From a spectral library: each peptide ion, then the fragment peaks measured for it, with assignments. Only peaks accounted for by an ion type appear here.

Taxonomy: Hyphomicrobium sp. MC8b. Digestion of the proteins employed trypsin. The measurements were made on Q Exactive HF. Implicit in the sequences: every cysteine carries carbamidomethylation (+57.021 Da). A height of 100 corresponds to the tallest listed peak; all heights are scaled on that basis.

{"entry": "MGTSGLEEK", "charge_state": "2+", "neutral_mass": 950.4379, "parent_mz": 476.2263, "mz_array": [74.061, 84.045, 84.081, 86.097, 102.056, 104.053, 129.102, 130.087, 147.113, 161.075, 189.069, 258.145, 276.157, 387.187, 575.302, 662.335, 820.399], "intensity_array": [14.1, 5.3, 23.9, 27.1, 5.4, 100.0, 25.7, 12.8, 22.0, 5.1, 20.2, 18.0, 19.3, 14.3, 13.4, 5.1, 16.3], "ann": ["Imm-T", "Imm-E-H2O", "Imm-K-NH3", "Imm-L/I", "Imm-E", "Imm-M", "y_1-H2O", "y_1-NH3", "y_1", "a_2", "b_2", "y_2-H2O", "y_2", "y_3-H2O", "y_5", "y_6", "y_8"]}
Est. probability: 99%

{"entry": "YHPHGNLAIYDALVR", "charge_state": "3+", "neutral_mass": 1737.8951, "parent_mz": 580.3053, "mz_array": [136.076, 175.119, 235.118, 273.133, 279.098, 299.171, 300.155, 301.128, 350.134, 353.652, 387.269, 406.183, 410.198, 458.308, 519.267, 535.243, 573.339, 590.303, 706.302, 736.400, 849.483, 890.435, 920.513], "intensity_array": [56.9, 58.7, 26.9, 7.9, 9.1, 8.9, 9.0, 42.1, 24.3, 37.7, 6.9, 26.4, 26.7, 100.0, 10.4, 6.9, 45.2, 19.6, 28.8, 83.3, 52.2, 7.7, 10.9], "ann": ["Imm-Y", "y_1", "internal-HP", "a_2", "internal-YD", "internal-NLA", "internal-DAL", "b_2", "internal-YDA", "b_6++", "y_3", "internal-PHGN", "b_7++", "y_4", "internal-PHGNL", "b_4", "y_5", "internal-PHGNLA", "b_6", "y_6", "y_7", "b_8", "y_8"]}
Est. probability: 99%

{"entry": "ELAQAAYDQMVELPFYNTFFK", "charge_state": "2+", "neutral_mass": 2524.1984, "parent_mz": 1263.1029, "mz_array": [200.103, 215.138, 217.133, 243.134, 245.128, 271.139, 294.182, 296.160, 313.187, 314.170, 342.179, 375.131, 408.190, 424.221, 441.250, 495.254, 496.245, 542.297, 566.289, 623.286, 639.309, 656.346, 770.351, 819.405, 1042.502, 1046.493, 1063.525, 1287.633, 1305.654, 1404.724, 1778.846, 1941.910], "intensity_array": [21.8, 12.4, 4.4, 12.5, 8.8, 19.1, 8.7, 10.3, 12.9, 8.4, 3.8, 4.0, 4.6, 14.3, 8.6, 28.9, 10.2, 14.7, 12.5, 3.9, 7.8, 15.6, 4.9, 15.7, 9.9, 9.5, 100.0, 7.8, 20.8, 15.8, 8.1, 4.7], "ann": ["internal-AQ", "a_2", "internal-PF-CO", "b_2", "internal-PF", "internal-AQA", "y_2", "b_3-H2O", "internal-LAQ", "b_3", "internal-AQAA", "internal-DQM", "internal-PFY", "b_4-H2O", "y_3", "b_5-H2O", "b_5-NH3", "y_4", "b_6-H2O", "internal-PFYNT", "y_5-NH3", "y_5", "internal-PFYNTF", "y_6", "y_17++", "y_8-NH3", "y_8", "y_10-H2O", "y_10", "y_11", "y_14", "y_15"]}
Est. probability: 99%

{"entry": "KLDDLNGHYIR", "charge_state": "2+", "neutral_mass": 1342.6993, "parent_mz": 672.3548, "mz_array": [101.107, 110.071, 175.119, 200.139, 224.175, 228.134, 242.186, 288.202, 339.201, 344.143, 357.213, 451.267, 588.332, 645.348, 759.386, 872.472, 987.495, 1085.499, 1102.523, 1215.608], "intensity_array": [8.4, 25.1, 52.3, 98.1, 11.7, 32.2, 8.8, 20.0, 6.9, 7.5, 19.2, 18.1, 16.8, 46.6, 49.2, 74.2, 57.4, 8.5, 100.0, 62.8], "ann": ["a_1", "Imm-H", "y_1", "internal-LN-CO", "b_2-H2O", "internal-LN", "b_2", "y_2", "b_3-H2O", "internal-LDD", "b_3", "y_3", "y_4", "y_5", "y_6", "y_7", "y_8", "y_9-NH3", "y_9", "y_10"]}
Est. probability: 99%

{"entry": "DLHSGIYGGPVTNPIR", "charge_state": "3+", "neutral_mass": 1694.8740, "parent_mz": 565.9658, "mz_array": [127.086, 136.075, 155.081, 169.133, 175.119, 183.149, 197.128, 201.123, 211.144, 216.097, 225.098, 278.112, 298.176, 348.166, 366.176, 368.228, 385.255, 395.203, 398.735, 453.208, 482.272, 492.218, 499.298, 510.232, 595.318, 600.346, 623.315, 699.413, 786.385, 796.468, 843.396, 872.428, 900.422, 910.504], "intensity_array": [8.3, 63.8, 9.7, 38.1, 33.7, 10.2, 11.0, 3.5, 5.0, 3.1, 2.5, 2.7, 3.0, 10.2, 21.7, 26.9, 38.5, 4.7, 2.8, 11.5, 10.1, 20.9, 26.8, 30.0, 13.7, 100.0, 26.0, 33.2, 2.8, 23.1, 3.2, 2.6, 22.8, 11.9], "ann": ["internal-GP-CO", "Imm-Y", "internal-GP", "internal-PV-CO", "y_1", "internal-PI-CO", "internal-PV", "a_2", "internal-PI", "internal-TN", "internal-HS", "internal-YGG", "internal-PVT", "b_3-H2O", "b_3", "y_3-NH3", "y_3", "internal-LHSG", "y_7++", "b_4", "y_4-NH3", "b_5-H2O", "y_4", "b_5", "a_6", "y_5", "b_6", "y_6", "b_7", "y_7", "b_8", "a_9", "b_9", "y_9"]}
Est. probability: 99%